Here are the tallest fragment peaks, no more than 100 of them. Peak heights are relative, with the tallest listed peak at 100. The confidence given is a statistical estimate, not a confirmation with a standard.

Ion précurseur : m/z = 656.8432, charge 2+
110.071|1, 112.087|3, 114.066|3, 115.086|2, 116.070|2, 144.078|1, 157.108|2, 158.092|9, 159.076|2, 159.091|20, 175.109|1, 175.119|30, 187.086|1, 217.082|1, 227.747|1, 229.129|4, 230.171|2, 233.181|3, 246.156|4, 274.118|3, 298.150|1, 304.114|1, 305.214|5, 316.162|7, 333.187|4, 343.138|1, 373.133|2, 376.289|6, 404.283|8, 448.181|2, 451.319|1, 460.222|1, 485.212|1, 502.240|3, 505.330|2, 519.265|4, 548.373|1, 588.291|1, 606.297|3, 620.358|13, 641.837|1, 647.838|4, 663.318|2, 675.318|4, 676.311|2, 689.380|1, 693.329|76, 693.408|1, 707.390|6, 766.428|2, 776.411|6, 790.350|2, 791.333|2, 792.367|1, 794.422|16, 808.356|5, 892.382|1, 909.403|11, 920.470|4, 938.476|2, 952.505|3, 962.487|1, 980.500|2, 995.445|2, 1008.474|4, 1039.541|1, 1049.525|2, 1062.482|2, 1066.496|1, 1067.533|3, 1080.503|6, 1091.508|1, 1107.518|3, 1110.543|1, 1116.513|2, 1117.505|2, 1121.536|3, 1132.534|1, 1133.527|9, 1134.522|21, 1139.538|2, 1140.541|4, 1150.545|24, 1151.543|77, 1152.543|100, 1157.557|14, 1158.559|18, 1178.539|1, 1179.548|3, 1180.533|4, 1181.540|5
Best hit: (+304.21)-VTDSSWSAR (prob. 99%)
PTMs: a TMTpro tag on the N-terminus; Molecular formula: C50[13C]7H90N14[15N]2O19; Precursor error: -1.9 ppm; Intensity explained: 45%; Bonds covered: 8 of 8; Species: Homo sapiens
Annotated peaks: 112.087 (imm(R-NH3)) | 157.108 (y1-H2O) | 158.092 (y1-NH3) | 159.076 (int. SA) | 159.091 (imm(W)) | 175.119 (y1) | 217.082 (int. TD) | 229.129 (y2-NH3) | 246.156 (y2) | 274.118 (int. SW) | 304.114 (int. TDS) | 305.214 (intact tag) | 316.162 (y3-NH3) | 333.187 (y3) | 376.289 (a1) | 404.283 (b1) | 448.181 (int. SSWS) | 502.240 (y4-NH3) | 505.330 (b2) | 519.265 (y4) | 588.291 (y5-H2O) | 606.297 (y5) | 620.358 (b3) | 647.838 (p-H2O²⁺) | 675.318 (y6-H2O) | 676.311 (y6-NH3) | 689.380 (b4-H2O) | 693.329 (y6) | 707.390 (b4) | 766.428 (a5) | 776.411 (b5-H2O) | 790.350 (y7-H2O) | 791.333 (y7-NH3) | 794.422 (b5) | 808.356 (y7) | 892.382 (y8-NH3) | 909.403 (y8) | 952.505 (a6) | 962.487 (b6-H2O) | 980.500 (b6) | 1039.541 (a7) | 1049.525 (b7-H2O) | 1067.533 (b7)

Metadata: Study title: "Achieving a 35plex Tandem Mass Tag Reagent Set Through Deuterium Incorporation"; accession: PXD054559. The sample was taken from Homo sapiens. The sample: material: cells. Peptides were generated by digestion with trypsin. Ion dissociation was performed by HCD.